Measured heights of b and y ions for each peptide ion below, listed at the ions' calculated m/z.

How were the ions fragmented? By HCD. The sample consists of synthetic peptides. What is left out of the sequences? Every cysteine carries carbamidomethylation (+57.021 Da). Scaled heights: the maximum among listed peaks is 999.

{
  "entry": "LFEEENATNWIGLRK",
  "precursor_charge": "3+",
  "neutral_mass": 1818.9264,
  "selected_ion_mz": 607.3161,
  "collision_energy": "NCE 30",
  "peaks": [[147.113, 60, "y1"], [237.163, 6, "y4^2"], [261.160, 344, "b2"], [293.705, 9, "y5^2"], [303.214, 86, "y2"], [386.745, 9, "y6^2"], [390.202, 55, "b3"], [416.298, 27, "y3"], [443.767, 26, "y7^2"], [473.319, 498, "y4"], [494.290, 67, "y8^2"], [519.245, 11, "b4"], [529.809, 73, "y9^2"], [586.404, 244, "y5"], [586.830, 147, "y10^2"], [651.352, 220, "y11^2"], [715.873, 436, "y12^2"], [780.394, 999, "y13^2"], [833.368, 7, "b7"], [853.928, 480, "y14^2"], [886.526, 177, "y7"], [987.573, 209, "y8"], [1058.611, 102, "y9"], [1172.653, 83, "y10"], [1301.696, 50, "y11"], [1430.739, 9, "y12"]]
}

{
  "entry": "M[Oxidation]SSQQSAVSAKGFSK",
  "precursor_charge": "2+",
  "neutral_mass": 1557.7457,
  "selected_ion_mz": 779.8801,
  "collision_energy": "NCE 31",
  "peaks": [[147.113, 202, "y1"], [234.145, 271, "y2"], [235.075, 665, "b2"], [438.235, 712, "y4"], [566.330, 306, "y5"], [578.224, 281, "b5"], [662.846, 194, "y13^2"], [706.362, 222, "y14^2"], [724.399, 825, "y7"], [823.467, 372, "y8"], [894.504, 566, "y9"], [981.536, 999, "y10"], [1109.595, 497, "y11"], [1324.686, 201, "y13"], [1411.718, 228, "y14"]]
}

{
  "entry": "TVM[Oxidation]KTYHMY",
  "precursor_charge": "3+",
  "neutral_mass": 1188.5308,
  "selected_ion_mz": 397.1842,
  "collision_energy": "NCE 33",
  "peaks": [[182.081, 999, "y1"], [201.123, 225, "b2"], [313.122, 279, "y2"], [421.697, 51, "y6^2"], [439.215, 43, "b7^2"], [450.181, 421, "y3"], [476.254, 42, "b4"], [495.215, 160, "y7^2"], [544.749, 62, "y8^2"], [714.292, 259, "y5"], [842.387, 176, "y6"], [877.424, 33, "b7"], [989.422, 35, "y7"]]
}

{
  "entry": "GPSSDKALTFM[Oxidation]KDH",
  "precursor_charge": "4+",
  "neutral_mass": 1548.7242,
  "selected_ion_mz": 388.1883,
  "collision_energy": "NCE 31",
  "peaks": [[155.081, 206, "b2"], [156.077, 999, "y1"], [200.103, 36, "y3^2"], [242.114, 34, "b3"], [271.104, 283, "y2"], [273.621, 29, "y4^2"], [347.155, 142, "y5^2"], [397.679, 208, "y6^2"], [399.199, 269, "y3"], [429.222, 25, "b9^2"], [436.880, 57, "y11^3"], [454.221, 136, "y7^2"], [465.891, 136, "y12^3"], [489.739, 101, "y8^2"], [498.242, 24, "y13^3"], [546.234, 240, "y4"], [553.787, 36, "y9^2"], [572.267, 31, "b6"], [611.300, 102, "y10^2"], [643.305, 27, "b7"], [654.816, 58, "y11^2"], [693.302, 152, "y5"], [794.350, 127, "y6"], [907.434, 41, "y7"], [978.471, 24, "y8"]]
}

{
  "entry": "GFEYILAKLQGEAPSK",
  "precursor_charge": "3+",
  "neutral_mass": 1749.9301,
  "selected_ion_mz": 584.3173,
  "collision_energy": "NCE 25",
  "peaks": [[147.113, 12, "y1"], [166.102, 1, "y3^2"], [205.097, 380, "b2"], [234.145, 6, "y2"], [294.653, 2, "y6^2"], [331.198, 78, "y3"], [334.140, 276, "b3"], [358.682, 11, "y7^2"], [402.235, 60, "y4"], [415.224, 17, "y8^2"], [461.755, 10, "b8^2"], [479.272, 184, "y9^2"], [497.203, 130, "b4"], [514.790, 447, "y10^2"], [518.297, 3, "b9^2"], [531.277, 10, "y5"], [571.332, 999, "y11^2"], [588.299, 132, "y6"], [610.287, 94, "b5"], [627.874, 767, "y12^2"], [709.406, 884, "y13^2"], [716.357, 64, "y7"], [723.371, 35, "b6"], [773.927, 547, "y14^2"], [794.408, 25, "b7"], [829.441, 69, "y8"], [922.503, 6, "b8"], [957.536, 18, "y9"], [1028.573, 23, "y10"], [1035.587, 10, "b9"], [1141.658, 14, "y11"]]
}

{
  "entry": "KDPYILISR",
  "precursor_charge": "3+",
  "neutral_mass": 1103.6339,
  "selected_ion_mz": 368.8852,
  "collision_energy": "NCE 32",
  "peaks": [[175.119, 619, "y1"], [244.129, 421, "b2"], [262.151, 478, "y2"], [341.182, 68, "b3"], [375.235, 999, "y3"], [488.319, 868, "y4"], [504.245, 412, "b4"], [601.403, 55, "y5"], [617.329, 173, "b5"]]
}

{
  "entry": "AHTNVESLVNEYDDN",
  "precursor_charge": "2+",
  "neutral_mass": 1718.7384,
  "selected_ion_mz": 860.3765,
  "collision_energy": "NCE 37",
  "peaks": [[133.061, 330, "y1"], [209.103, 999, "b2"], [248.088, 150, "y2"], [310.151, 474, "b3"], [370.172, 56, "b7^2"], [424.194, 328, "b4"], [523.262, 723, "b5"], [526.178, 74, "y4"], [652.305, 568, "b6"], [739.337, 582, "b7"], [852.421, 666, "b8"], [951.489, 372, "b9"], [1065.532, 144, "b10"], [1194.575, 121, "b11"]]
}

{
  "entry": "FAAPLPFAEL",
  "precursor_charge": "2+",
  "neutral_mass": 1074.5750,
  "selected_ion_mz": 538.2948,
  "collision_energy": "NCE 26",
  "peaks": [[132.102, 728, "y1"], [219.113, 455, "b2"], [261.145, 93, "y2"], [290.150, 178, "b3"], [387.203, 125, "b4"], [500.287, 500, "b5"], [576.303, 999, "y5"], [597.340, 350, "b6"], [744.408, 404, "b7"], [786.440, 145, "y7"], [815.445, 391, "b8"], [857.477, 101, "y8"], [944.488, 415, "b9"]]
}

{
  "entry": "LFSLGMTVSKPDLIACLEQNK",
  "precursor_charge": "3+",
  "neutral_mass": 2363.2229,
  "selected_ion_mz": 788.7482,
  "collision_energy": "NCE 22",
  "peaks": [[147.113, 64, "y1"], [261.156, 721, "y2"], [261.160, 721, "b2"], [348.192, 359, "b3"], [389.214, 61, "y3"], [396.189, 67, "y6^2"], [431.708, 133, "y7^2"], [461.276, 106, "b4"], [488.250, 55, "y8^2"], [518.257, 104, "y4"], [544.792, 19, "y9^2"], [631.341, 172, "y5"], [638.834, 41, "b12^2"], [649.338, 137, "b6"], [650.832, 158, "y11^2"], [695.376, 112, "b13^2"], [714.879, 201, "y12^2"], [750.385, 76, "b7"], [751.918, 95, "b14^2"], [758.395, 310, "y13^2"], [787.437, 95, "b15^2"], [791.372, 281, "y6"], [807.930, 268, "y14^2"], [849.454, 87, "b8"], [858.453, 547, "y15^2"], [862.409, 413, "y7"], [867.452, 24, "b16^2"], [923.974, 341, "y16^2"], [936.486, 38, "b9"], [952.484, 999, "y17^2"], [975.493, 198, "y8"], [988.515, 44, "b18^2"], [1009.026, 217, "y18^2"], [1052.542, 964, "y19^2"], [1052.544, 964, "b19^2"], [1064.581, 46, "b10"], [1088.577, 57, "y9"], [1109.566, 26, "b20^2"], [1126.077, 103, "y20^2"], [1300.657, 70, "y11"], [1389.745, 40, "b13"], [1502.829, 25, "b14"]]
}

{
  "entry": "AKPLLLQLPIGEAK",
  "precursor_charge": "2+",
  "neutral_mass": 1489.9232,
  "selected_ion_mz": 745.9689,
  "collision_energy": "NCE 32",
  "peaks": [[147.113, 176, "y1"], [200.139, 240, "b2"], [218.150, 188, "y2"], [297.192, 22, "b3"], [404.214, 188, "y4"], [517.298, 21, "y5"], [523.360, 57, "b5"], [614.351, 999, "y6"], [636.444, 27, "b6"], [646.403, 712, "y12^2"], [710.450, 65, "y13^2"], [727.435, 480, "y7"], [764.503, 56, "b7"], [855.493, 393, "y8"], [877.587, 81, "b8"], [968.578, 709, "y9"], [1081.662, 507, "y10"], [1194.746, 152, "y11"], [1291.798, 486, "y12"]]
}

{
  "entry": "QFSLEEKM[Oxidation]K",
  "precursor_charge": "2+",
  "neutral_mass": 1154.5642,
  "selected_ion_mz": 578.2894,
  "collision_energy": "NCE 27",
  "peaks": [[147.113, 184, "y1"], [276.134, 410, "b2"], [294.148, 243, "y2"], [363.166, 76, "b3"], [397.210, 87, "y6^2"], [422.243, 209, "y3"], [431.719, 48, "b7^2"], [440.726, 259, "y7^2"], [476.250, 17, "b4"], [505.237, 84, "b8^2"], [514.260, 182, "y8^2"], [551.286, 337, "y4"], [605.293, 28, "b5"], [680.328, 374, "y5"], [734.336, 53, "b6"], [793.412, 204, "y6"], [862.430, 79, "b7"], [880.444, 999, "y7"], [1009.466, 62, "b8"], [1027.513, 105, "y8"]]
}